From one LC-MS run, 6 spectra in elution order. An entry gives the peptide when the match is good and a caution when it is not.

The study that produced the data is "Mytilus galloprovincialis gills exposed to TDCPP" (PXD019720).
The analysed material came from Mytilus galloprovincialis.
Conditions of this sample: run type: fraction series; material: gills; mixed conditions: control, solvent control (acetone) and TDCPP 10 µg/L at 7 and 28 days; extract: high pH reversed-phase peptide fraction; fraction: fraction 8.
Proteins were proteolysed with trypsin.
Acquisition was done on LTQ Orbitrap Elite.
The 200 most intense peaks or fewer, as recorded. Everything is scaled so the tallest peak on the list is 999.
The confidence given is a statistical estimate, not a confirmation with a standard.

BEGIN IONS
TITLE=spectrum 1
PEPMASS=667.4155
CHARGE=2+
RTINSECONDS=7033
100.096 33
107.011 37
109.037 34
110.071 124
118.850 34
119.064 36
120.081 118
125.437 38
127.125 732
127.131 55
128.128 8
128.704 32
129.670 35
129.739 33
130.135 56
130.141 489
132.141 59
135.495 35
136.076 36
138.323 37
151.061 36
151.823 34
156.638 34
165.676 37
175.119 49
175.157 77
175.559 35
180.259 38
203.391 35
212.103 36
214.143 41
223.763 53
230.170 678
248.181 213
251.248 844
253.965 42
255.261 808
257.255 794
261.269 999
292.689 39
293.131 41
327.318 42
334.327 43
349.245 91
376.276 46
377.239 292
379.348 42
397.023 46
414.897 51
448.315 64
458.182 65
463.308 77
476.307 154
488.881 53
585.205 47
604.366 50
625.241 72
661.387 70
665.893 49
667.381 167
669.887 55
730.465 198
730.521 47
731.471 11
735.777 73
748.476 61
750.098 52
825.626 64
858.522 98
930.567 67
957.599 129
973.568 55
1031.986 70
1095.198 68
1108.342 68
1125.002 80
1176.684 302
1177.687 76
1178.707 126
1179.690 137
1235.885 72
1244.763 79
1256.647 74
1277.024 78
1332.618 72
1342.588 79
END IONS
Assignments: 376.276 (y1), 463.308 (y2), 730.465 (y5), 858.522 (y6), 957.599 (y7), 377.239 (b1), 476.307 (b2), 604.366 (b3), 661.387 (b4), 349.245 (a1), 448.315 (a2), 120.081 (imm F), 230.170 (tag ion), 127.125 (reporter ion), 127.131 (reporter ion), 128.128 (reporter ion), 130.135 (reporter ion), 130.141 (reporter ion), 731.471 (y5 iso1)
Possible peptides:
1. [+229.1629]-FVQGPLSK[+229.1629] | 0.80

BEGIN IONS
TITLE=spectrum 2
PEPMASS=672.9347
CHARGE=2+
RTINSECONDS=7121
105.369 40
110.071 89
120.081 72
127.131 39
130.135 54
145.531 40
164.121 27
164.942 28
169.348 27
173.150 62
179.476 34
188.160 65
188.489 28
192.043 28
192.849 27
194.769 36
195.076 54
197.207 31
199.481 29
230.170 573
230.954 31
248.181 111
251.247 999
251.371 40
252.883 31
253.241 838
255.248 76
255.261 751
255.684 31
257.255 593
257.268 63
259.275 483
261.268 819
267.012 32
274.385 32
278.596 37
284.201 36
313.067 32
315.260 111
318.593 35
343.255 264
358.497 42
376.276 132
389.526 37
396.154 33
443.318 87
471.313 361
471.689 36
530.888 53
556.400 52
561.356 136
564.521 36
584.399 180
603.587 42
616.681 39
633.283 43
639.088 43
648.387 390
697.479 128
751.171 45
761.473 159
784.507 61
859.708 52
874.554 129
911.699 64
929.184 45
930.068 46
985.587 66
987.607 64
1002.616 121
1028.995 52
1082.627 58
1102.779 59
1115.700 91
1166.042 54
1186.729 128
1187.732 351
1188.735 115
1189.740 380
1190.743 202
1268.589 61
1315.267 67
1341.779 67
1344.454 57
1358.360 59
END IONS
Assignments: none
Possible peptides: unknown

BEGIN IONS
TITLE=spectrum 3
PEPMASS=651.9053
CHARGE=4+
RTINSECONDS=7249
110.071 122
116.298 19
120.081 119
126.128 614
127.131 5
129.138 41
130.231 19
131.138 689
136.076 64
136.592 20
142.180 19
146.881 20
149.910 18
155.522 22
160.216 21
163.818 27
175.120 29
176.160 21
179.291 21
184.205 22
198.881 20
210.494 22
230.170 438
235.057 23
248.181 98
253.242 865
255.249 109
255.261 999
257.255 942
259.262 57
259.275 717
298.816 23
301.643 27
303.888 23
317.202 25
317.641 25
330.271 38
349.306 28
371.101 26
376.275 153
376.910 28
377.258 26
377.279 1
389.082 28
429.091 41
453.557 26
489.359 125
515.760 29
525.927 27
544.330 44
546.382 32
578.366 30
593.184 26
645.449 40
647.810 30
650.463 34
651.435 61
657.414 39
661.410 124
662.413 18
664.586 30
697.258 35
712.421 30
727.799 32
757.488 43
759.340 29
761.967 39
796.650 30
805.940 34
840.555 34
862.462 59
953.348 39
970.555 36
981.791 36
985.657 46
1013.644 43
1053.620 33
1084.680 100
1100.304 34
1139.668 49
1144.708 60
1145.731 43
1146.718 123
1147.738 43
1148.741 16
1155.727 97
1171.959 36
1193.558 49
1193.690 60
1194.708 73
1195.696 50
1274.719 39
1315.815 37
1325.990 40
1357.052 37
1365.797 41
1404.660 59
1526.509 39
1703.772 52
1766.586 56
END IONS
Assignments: 376.275 (y1), 489.359 (y2), 661.410 (y4), 1013.644 (b6), 1084.680 (b7), 1155.727 (b8), 578.366 (b8^2+), 1147.738 (y6-18), 985.657 (a6), 120.081 (imm F), 230.170 (tag ion), 126.128 (reporter ion), 127.131 (reporter ion), 129.138 (reporter ion), 131.138 (reporter ion), 377.279 (y1 iso1), 662.413 (y4 iso1), 1148.741 (y6-18 iso1)
Possible peptides:
1. [+229.1629]-AK[+229.1629]ANGLAAVGQFK[+229.1629]GDIK[+229.1629] | 0.80

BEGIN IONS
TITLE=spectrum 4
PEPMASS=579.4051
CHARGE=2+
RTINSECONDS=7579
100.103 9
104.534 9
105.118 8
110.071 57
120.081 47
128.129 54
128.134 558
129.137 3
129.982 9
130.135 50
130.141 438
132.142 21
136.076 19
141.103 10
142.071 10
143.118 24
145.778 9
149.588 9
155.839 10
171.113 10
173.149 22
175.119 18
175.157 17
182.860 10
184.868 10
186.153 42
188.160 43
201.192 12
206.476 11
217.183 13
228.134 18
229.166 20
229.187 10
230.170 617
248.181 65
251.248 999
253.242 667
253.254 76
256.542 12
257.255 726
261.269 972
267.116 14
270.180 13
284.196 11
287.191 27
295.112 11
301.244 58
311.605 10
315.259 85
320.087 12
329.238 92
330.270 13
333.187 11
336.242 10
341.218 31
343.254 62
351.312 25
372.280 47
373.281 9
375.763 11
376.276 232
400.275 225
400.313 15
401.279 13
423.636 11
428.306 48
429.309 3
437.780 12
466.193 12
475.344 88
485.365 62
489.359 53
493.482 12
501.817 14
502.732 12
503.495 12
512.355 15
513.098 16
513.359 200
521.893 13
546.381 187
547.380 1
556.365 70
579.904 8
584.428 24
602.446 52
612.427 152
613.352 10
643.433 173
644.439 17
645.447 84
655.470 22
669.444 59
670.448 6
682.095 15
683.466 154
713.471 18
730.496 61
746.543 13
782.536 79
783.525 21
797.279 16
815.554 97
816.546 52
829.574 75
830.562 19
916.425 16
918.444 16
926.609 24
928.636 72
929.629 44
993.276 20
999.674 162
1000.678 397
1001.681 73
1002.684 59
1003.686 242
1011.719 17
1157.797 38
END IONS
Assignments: 376.276 (y1), 475.344 (y2), 546.381 (y3), 645.447 (y4), 815.554 (y6), 343.254 (b1), 400.275 (b2), 513.359 (b3), 612.427 (b4), 683.466 (b5), 782.536 (b6), 315.259 (a1), 372.280 (a2), 485.365 (a3), 655.470 (a5), 1157.797 (parent), 270.180 (GLV internal), 284.196 (LVA internal), 341.218 (GLVA internal), 230.170 (tag ion), 128.129 (reporter ion), 128.134 (reporter ion), 129.137 (reporter ion), 130.135 (reporter ion), 130.141 (reporter ion), 373.281 (a2 iso1), 401.279 (b2 iso1), 547.380 (y3 iso1)
Possible peptides:
1. [+229.1629]-LGLVAVK[+229.1629] | 0.75

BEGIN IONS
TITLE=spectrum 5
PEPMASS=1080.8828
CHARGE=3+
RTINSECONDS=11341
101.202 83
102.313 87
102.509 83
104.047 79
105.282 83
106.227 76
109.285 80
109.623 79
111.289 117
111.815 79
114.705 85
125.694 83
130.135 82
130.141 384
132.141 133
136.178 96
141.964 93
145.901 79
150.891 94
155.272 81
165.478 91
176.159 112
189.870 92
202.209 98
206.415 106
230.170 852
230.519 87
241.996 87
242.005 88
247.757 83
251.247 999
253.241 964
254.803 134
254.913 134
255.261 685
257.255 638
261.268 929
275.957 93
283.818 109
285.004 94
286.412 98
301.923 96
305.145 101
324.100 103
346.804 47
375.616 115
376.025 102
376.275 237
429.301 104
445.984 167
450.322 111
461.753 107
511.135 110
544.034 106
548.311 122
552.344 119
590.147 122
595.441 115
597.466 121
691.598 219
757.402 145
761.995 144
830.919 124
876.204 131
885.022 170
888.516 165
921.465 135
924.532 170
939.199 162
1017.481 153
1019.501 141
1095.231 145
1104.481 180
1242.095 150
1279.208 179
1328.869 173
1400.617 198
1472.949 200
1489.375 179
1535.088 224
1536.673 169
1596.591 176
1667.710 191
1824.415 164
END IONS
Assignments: none
Possible peptides: none found

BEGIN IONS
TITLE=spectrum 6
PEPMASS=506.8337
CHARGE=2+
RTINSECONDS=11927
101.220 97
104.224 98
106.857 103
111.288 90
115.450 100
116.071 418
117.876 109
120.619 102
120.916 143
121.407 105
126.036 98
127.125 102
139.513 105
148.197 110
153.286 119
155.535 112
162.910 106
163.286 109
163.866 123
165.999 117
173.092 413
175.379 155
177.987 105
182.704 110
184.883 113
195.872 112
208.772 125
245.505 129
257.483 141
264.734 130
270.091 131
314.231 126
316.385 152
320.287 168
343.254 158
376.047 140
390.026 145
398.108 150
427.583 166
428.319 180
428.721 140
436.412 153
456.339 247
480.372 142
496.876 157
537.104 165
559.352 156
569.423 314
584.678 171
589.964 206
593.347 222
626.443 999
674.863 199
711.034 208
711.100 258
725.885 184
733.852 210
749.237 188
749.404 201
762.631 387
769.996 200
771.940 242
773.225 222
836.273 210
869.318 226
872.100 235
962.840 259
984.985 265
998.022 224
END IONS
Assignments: 116.071 (y1), 173.092 (y2), 343.254 (b1), 456.339 (b2), 569.423 (b3), 626.443 (b4), 127.125 (reporter ion)
Possible peptides:
1. [+229.1629]-LLLGITGP | 0.65